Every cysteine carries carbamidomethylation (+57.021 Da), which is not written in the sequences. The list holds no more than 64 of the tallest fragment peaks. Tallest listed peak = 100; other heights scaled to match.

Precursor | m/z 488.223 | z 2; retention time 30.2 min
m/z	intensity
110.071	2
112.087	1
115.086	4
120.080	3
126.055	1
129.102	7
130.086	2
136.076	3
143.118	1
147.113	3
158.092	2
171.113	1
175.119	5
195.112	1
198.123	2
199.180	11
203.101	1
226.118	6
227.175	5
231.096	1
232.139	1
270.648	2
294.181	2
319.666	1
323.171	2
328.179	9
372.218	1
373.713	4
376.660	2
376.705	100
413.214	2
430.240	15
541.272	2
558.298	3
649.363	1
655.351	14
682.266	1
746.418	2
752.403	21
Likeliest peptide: none found

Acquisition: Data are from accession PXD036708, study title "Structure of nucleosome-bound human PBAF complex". The specimen is from Homo sapiens. The sample: strain: Expi293F; material: purified recombinant PBAF complex bound to acetylated nucleosome; treatment: DSS cross-linking with ADP-BeF3. Digestion: trypsin. Setup: Q Exactive, HCD.